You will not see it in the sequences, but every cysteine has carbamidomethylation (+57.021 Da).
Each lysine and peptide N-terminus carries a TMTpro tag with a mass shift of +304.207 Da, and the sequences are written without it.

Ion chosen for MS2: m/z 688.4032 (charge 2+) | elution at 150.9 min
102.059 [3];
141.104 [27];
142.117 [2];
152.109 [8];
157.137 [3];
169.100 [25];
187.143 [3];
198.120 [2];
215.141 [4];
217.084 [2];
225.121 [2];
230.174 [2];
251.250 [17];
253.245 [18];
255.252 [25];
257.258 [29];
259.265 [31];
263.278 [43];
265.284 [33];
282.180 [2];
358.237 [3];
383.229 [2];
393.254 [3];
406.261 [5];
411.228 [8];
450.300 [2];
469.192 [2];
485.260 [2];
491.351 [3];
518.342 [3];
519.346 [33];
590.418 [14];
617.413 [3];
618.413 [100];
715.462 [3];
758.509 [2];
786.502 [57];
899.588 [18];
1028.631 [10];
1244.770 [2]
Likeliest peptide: TLVPALELTD, 0.99
Modified residues: only the fixed ones | Formula: C56[13C]7H107N11[15N]2O20 | Theoretical neutral mass: 1374.7931 Da | Explained intensity: 45% | Bond coverage: 7 of 9 | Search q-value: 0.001
Ions assigned: y2-H2O at 217.08, internal-PAL at 282.18, b1 at 406.26, a2 at 491.35, b2 at 519.35, a3 at 590.42, b3 at 618.41, b4 at 715.46, a5 at 758.51, b5 at 786.50, b6 at 899.59, b7 at 1028.63

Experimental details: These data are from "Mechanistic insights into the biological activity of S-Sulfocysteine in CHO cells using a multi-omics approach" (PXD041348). Source organism: Cricetulus griseus. Recorded for this sample: run type: fraction series; strain: CHO-K1 GS; material: cells; extract: tryptic peptides, high pH reversed-phase fraction; fraction: fraction 2. Digestion protease: trypsin. MS used: timsTOF Pro.